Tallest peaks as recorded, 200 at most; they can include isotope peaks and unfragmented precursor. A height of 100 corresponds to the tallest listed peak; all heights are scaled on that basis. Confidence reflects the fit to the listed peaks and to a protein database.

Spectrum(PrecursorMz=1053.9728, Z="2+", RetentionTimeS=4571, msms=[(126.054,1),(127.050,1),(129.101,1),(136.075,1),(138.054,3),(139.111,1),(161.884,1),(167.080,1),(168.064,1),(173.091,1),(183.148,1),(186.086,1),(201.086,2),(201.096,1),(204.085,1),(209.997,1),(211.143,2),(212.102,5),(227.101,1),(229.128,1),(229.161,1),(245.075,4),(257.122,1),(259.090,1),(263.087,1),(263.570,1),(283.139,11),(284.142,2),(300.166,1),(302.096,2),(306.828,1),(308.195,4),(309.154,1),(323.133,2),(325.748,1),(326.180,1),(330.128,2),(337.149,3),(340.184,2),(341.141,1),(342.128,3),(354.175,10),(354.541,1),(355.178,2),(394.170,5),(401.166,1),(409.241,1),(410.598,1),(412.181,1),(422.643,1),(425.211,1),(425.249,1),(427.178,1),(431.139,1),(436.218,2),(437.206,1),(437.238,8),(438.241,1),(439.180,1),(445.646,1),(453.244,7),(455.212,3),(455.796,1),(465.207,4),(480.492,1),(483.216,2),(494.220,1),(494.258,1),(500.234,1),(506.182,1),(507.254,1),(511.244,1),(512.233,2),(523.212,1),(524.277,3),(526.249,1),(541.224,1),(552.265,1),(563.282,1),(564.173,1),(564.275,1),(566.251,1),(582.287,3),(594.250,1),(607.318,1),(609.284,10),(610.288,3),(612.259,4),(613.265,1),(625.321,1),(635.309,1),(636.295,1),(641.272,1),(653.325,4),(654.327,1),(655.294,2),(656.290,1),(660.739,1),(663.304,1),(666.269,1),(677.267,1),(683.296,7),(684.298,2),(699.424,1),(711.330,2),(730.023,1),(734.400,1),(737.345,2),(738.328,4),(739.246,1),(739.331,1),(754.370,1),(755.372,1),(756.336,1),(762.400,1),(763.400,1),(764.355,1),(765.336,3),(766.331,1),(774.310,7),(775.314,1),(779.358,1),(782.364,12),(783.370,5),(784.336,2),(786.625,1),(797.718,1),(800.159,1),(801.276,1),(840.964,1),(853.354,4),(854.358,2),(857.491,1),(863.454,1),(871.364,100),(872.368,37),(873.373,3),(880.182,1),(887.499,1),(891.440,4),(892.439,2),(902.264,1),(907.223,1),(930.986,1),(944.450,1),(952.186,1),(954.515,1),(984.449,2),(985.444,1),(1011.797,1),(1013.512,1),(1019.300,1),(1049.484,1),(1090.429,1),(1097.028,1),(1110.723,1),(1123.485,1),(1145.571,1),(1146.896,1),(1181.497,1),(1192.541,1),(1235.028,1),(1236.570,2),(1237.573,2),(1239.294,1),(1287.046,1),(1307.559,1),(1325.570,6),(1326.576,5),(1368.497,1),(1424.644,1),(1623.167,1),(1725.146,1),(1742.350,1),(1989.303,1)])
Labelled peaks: 263.087 (y2 +ED), 564.173 (y5 +EGD), 774.310 (y7 +PL), 871.364 (y8 +P), 984.449 (y9 +I), 1325.570 (y12 +PDE), 1424.644 (y13 +V), 201.086 (b2 +AE), 330.128 (b3 +E), 427.178 (b4 +P), 541.224 (b5 +N), 612.259 (b6 +A), 683.296 (b7 +A), 782.364 (b8 +V), 1123.485 (b11 +PDE), 1236.570 (b12 +I), 245.075 (y2-H2O), 853.354 (y8-H2O), 1307.559 (y12-H2O), 523.212 (b5-H2O), 594.250 (b6-H2O), 666.269 (b7-NH3), 764.355 (b8-H2O), 765.336 (b8-NH3), 173.091 (a2), 754.370 (a8), 183.148 (internal IP-CO), 186.086 (internal NA), 211.143 (internal IP), 212.102 (internal PN), 227.101 (internal EP), 257.122 (internal NAA), 259.090 (internal EE), 283.139 (internal PNA), 302.096 (internal EGD), 308.195 (internal IPP), 323.133 (internal EPN-H2O), 340.184 (internal EIP), 341.141 (internal EPN), 342.128 (internal PDE), 354.175 (internal PNAA), 412.181 (internal EPNA), 431.139 (internal EGDE), 437.238 (internal EIPP), 453.244 (internal PNAAV), 455.212 (internal PDEI), 494.258 (internal PPLEG), 512.233 (internal PLEGD), 552.265 (internal PDEIP), 609.284 (internal PPLEGD), 641.272 (internal PLEGDE), 284.142 (internal PNA isotope), 355.178 (internal PNAA isotope), 438.241 (internal EIPP isotope), 610.288 (internal PPLEGD isotope), 613.265 (b6 isotope), 684.298 (b7 isotope), 755.372 (a8 isotope), 775.314 (y7 isotope), 783.370 (b8 isotope), 854.358 (y8-H2O isotope), 872.368 (y8 isotope), 873.373 (y8 2nd isotope), 985.444 (y9 isotope), 1237.573 (b12 isotope), 1326.576 (y12 isotope)
Possible peptides:
1. AEEPNAAVPDEIPPLEGDED | 0.99
Mods: none | Bond coverage: 12 of 19 | Precursor neutral mass: 2105.931 Da

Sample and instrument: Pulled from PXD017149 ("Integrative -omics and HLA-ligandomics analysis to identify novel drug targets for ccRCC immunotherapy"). Material from Homo sapiens was analysed. The workflow contained no protease digestion step. Acquisition: HCD on LTQ Orbitrap.